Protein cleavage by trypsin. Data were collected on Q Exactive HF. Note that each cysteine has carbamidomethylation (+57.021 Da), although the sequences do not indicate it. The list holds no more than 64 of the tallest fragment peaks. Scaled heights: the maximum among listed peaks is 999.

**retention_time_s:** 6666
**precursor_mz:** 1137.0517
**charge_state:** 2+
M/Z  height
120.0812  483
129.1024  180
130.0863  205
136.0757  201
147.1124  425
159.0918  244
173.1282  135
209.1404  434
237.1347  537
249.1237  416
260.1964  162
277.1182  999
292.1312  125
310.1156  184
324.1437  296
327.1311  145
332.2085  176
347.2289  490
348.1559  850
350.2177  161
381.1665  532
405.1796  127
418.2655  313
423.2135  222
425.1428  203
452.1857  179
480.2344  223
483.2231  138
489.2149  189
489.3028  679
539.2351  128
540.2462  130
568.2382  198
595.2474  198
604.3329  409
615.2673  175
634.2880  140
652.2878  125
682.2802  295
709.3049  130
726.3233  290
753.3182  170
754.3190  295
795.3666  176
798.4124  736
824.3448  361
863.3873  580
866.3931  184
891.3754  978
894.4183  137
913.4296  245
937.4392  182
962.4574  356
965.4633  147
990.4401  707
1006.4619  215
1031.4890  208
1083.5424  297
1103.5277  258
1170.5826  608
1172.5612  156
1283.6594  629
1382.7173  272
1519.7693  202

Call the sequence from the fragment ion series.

Precursor m/z 1137.0517 at 2+ works out to 2272.089 Da neutral mass.

y series, reading in from the C-terminus, initial value water plus a proton (19.018):
y1 147.1124: +128.0946 = K
y2 260.1964: +113.0840 = L/I
y3 347.2289: +87.0325 = S
y4 418.2655: +71.0366 = A
y5 489.3028: +71.0373 = A
y6 604.3329: +115.0301 = D
y8 798.4124: +194.0795 = perhaps G + H (order unknown)
y9 913.4296: +115.0172 = D
y11 1083.5424: +170.1128 = perhaps A + V, or G + L/I (order unknown)
y12 1170.5826: +87.0402 = S
y13 1283.6594: +113.0768 = L/I
y14 1382.7173: +99.0579 = V
y15 1519.7693: +137.0520 = H
Remainder from the last y ion to MH+: 753.33 = a stretch that the mass alone does not identify

b ladder (N-terminus first), start = proton (1.007):
b2 277.1182: +276.1109 = perhaps E + F (order unknown)
b3 348.1559: +71.0377 = A
b5 568.2382: +220.0823 = perhaps G + Y (order unknown)
b6 754.3190: +186.0808 = W
b7 891.3754: +137.0564 = H
b8 990.4401: +99.0647 = V
b9 1103.5277: +113.0876 = L/I

These steps get as far as {276.1109}A{220.0823}WHVLS{170.1128}D{194.0795}DAASLK, leaving the gaps open. Read L as L or I.

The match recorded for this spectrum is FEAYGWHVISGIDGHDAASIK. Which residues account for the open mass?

The gap of 276.1109 is FE, calculated 276.111.
The gap of 220.0823 is YG, calculated 220.085.
The gap of 170.1128 is GI, calculated 170.106.
The gap of 194.0795 is GH, calculated 194.080.
The whole peptide comes to 2272.091 Da, against 2272.089 measured.

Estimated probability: 0.99
Ion assignments: imm F 120.0812 | y1-H2O 129.1024 | y1-NH3 130.0863 | imm Y 136.0757 | y1 147.1124 | imm W 159.0918 | int(HV-CO) 209.1404 | int(HV) 237.1347 | a2 249.1237 | y2 260.1964 | b2 277.1182 | int(AYG) 292.1312 | int(DGH) 310.1156 | int(WH) 324.1437 | y3 347.2289 | b3 348.1559 | int(HVI) 350.2177 | int(GWH) 381.1665 | y4 418.2655 | int(WHV) 423.2135 | int(DGHD) 425.1428 | int(GWHV) 480.2344 | y5 489.3028 | a5 540.2462 | b5 568.2382 | y6 604.3329 | a6 726.3233 | b6 754.3190 | y8 798.4124 | a7 863.3873 | b7 891.3754 | y9 913.4296 | a8 962.4574 | b8 990.4401 | y11 1083.5424 | b9 1103.5277 | y12 1170.5826 | b10-H2O 1172.5612 | y13 1283.6594 | y14 1382.7173 | y15 1519.7693